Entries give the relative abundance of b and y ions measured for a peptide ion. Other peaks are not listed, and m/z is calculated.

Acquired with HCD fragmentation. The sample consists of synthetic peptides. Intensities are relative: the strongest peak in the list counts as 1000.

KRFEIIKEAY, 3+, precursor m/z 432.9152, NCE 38
"182.0812","1000" [y1]
"253.1183","128" [y2]
"281.1608","63" [b4(2+)]
"285.2033","88" [b2]
"337.7029","39" [b5(2+)]
"382.1609","23" [y3]
"394.2449","13" [b6(2+)]
"432.2718","48" [b3]
"458.2924","21" [b7(2+)]
"510.2558","391" [y4]
"522.8137","78" [b8(2+)]
"558.3322","54" [b9(2+)]
"561.3143","618" [b4]
"623.3399","139" [y5]
"674.3984","395" [b5]
"787.4825","426" [b6]
"915.5775","42" [b7]

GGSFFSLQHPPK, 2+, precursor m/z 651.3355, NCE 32
"115.0502","18" [b2]
"147.1128","154" [y1]
"202.0822","158" [b3]
"244.1656","209" [y2]
"341.2183","1000" [y3]
"349.1506","72" [b4]
"403.7296","21" [y7(2+)]
"477.2638","76" [y8(2+)]
"478.2773","121" [y4]
"496.2191","28" [b5]
"550.7980","58" [y9(2+)]
"594.3140","46" [y10(2+)]
"606.3358","62" [y5]
"622.8248","22" [y11(2+)]
"696.3351","25" [b7]
"719.4199","75" [y6]
"806.4519","286" [y7]
"953.5203","191" [y8]
"961.4526","68" [b9]

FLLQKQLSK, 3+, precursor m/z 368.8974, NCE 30
"147.1128","792" [y1]
"234.1448","575" [y2]
"261.1598","301" [b2]
"302.1949","32" [y5(2+)]
"347.2289","369" [y3]
"366.2242","94" [y6(2+)]
"422.7662","648" [y7(2+)]
"436.2737","26" [b7(2+)]
"475.2875","427" [y4]
"479.3082","188" [y8(2+)]
"603.3824","1000" [y5]
"731.4410","542" [y6]
"844.5251","138" [y7]

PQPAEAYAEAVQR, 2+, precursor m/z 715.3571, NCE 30
"175.1190","37" [y1]
"226.1186","582" [b2]
"303.1775","6" [y2]
"394.2085","19" [b4]
"402.2459","12" [y3]
"473.2831","52" [y4]
"523.2511","21" [b5]
"594.2882","23" [b6]
"602.3256","46" [y5]
"602.8015","209" [y11(2+)]
"666.8307","13" [y12(2+)]
"673.3628","106" [y6]
"757.3515","4" [b7]
"836.4261","128" [y7]
"907.4632","136" [y8]
"1036.5059","110" [y9]
"1107.5430","57" [y10]
"1204.5957","1000" [y11]
"1332.6543","6" [y12]

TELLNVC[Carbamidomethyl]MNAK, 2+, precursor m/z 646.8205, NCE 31
"147.1128","37" [y1]
"218.1499","38" [y2]
"231.0975","1000" [b2]
"332.1928","114" [y3]
"344.1816","366" [b3]
"418.6913","6" [y7(2+)]
"457.2657","27" [b4]
"463.2333","118" [y4]
"475.2333","11" [y8(2+)]
"531.7754","6" [y9(2+)]
"571.3086","10" [b5]
"623.2640","352" [y5]
"670.3770","17" [b6]
"722.3324","196" [y6]
"830.4077","8" [b7]
"836.3753","478" [y7]
"949.4594","307" [y8]
"961.4482","6" [b8]
"1062.5435","206" [y9]
"1191.5861","6" [y10]

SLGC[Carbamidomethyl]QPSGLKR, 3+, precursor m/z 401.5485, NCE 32
"175.1190","138" [y1]
"201.1234","120" [b2]
"237.1634","8" [y4(2+)]
"258.1448","15" [b3]
"280.6794","15" [y5(2+)]
"303.2139","36" [y2]
"329.2057","86" [y6(2+)]
"393.2350","9" [y7(2+)]
"416.2980","13" [y3]
"473.2504","19" [y8(2+)]
"473.3195","76" [y4]
"501.7611","99" [y9(2+)]
"560.3515","130" [y5]
"657.4042","1000" [y6]
"785.4628","168" [y7]